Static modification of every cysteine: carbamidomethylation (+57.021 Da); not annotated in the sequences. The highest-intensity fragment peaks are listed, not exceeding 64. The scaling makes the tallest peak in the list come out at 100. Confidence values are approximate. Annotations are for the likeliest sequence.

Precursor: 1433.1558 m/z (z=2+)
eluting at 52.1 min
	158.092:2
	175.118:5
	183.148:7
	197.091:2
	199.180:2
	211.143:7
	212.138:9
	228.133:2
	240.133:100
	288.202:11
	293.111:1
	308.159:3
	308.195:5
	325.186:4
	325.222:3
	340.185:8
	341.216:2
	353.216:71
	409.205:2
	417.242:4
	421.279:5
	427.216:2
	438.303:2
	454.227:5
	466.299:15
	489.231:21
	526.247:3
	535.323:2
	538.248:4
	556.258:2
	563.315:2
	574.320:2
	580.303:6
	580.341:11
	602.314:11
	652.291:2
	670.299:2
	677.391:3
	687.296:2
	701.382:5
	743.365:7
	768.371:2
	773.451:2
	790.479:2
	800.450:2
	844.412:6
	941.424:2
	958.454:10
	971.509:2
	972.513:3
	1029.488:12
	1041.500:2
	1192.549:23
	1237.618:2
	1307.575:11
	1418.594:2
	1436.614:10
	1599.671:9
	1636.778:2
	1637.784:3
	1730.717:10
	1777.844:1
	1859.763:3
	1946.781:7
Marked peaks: 175.118 -> y_1+ | 288.202 -> y_2+ | 417.242 -> y_3+ | 580.303 -> y_4+ | 743.365 -> y_5+ | 844.412 -> y_6+ | 958.454 -> y_7+ | 1029.488 -> y_8+ | 1192.549 -> y_9+ | 1307.575 -> y_10+ | 1436.614 -> y_11+ | 1599.671 -> y_12+ | 1730.717 -> y_13+ | 1859.763 -> y_14+ | 1946.781 -> y_15+ | 240.133 -> b_2+ | 353.216 -> b_3+ | 466.299 -> b_4+ | 580.341 -> b_5+ | 677.391 -> b_6+ | 790.479 -> b_7+ | 158.092 -> y_1-NH3+ | 941.424 -> y_7-NH3+ | 1418.594 -> y_11-H2O+ | 563.315 -> b_5-NH3+ | 773.451 -> b_7-NH3+ | 212.138 -> a_2+ | 325.222 -> a_3+ | 438.303 -> a_4+ | 183.148 -> internal PI-CO | 211.143 -> internal PI | 228.133 -> internal NI | 293.111 -> internal YE | 325.186 -> internal INP | 340.185 -> internal PIE | 341.216 -> internal NII | 427.216 -> internal PIES | 454.227 -> internal NPIE | 556.258 -> internal PIESE | 687.296 -> internal PIESEM
Sequence: (+26.02)-VNIINPIESEMYEDYANTYYELR [85%]
Mods: an acetaldehyde adduct on the N-terminus
Calculated monoisotopic mass: 2864.3215 Da
Error: -8.5 ppm
Intensity explained: 82%
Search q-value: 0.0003
Source protein: Phosphate acetyltransferase (Fjoh_3529, A5FE25)
Species: Flavobacterium johnsoniae
Order taken from the database: V1-N2

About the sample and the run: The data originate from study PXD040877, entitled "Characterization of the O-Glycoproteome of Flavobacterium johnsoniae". The sample analysed here came from Flavobacterium johnsoniae UW101. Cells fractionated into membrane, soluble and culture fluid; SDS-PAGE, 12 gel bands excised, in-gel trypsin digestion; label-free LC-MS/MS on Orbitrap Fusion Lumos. For digestion, trypsin was used. Which instrument? Orbitrap Fusion Lumos.